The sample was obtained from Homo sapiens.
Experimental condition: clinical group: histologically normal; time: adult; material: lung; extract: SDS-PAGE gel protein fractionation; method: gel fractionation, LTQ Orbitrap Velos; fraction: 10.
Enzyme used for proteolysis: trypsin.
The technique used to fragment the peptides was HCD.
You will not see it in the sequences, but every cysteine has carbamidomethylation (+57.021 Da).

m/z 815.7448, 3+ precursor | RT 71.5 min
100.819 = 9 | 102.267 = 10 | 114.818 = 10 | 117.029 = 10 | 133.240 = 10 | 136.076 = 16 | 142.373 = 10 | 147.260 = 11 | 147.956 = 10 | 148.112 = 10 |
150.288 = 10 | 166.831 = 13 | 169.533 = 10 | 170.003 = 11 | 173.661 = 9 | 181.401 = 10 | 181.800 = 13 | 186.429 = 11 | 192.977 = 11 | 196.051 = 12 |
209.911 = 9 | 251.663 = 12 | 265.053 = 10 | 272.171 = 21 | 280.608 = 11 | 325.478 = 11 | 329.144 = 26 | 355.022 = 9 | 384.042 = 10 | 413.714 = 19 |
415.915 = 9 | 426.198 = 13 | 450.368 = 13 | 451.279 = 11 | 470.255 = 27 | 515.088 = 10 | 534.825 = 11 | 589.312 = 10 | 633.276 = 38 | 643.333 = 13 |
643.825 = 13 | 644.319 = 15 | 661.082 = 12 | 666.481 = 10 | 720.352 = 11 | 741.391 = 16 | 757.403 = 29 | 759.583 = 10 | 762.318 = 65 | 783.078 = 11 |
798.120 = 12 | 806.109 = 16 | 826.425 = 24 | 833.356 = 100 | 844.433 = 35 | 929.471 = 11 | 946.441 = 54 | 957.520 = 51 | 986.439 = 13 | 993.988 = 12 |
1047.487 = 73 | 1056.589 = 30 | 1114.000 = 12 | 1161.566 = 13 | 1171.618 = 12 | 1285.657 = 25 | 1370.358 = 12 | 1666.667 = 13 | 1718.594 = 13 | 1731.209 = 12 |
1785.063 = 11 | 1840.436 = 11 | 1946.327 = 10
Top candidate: [Carbamyl]-MRDVVLSIVNDLTIAESNCPR [0.99]
Chemical formula: C101H173N31O35S2; Cleavages seen: 12 of 20; Source protein: Collagen alpha-3(VI) chain (COL6A3, P12111); Species: Homo sapiens; Precursor neutral mass: 2444.213 Da
Annotated peaks:
272.171 y2
633.276 y5
762.318 y6
833.356 y7
946.441 y8
1047.487 y9
644.319 b5
757.403 b6
844.433 b7
957.520 b8
1056.589 b9
1285.657 b11
643.333 b11(2+)
826.425 b7-18
413.714 b7-18(2+)
470.255 b8-18(2+)
741.391 b13-18(2+)
329.144 internal-VND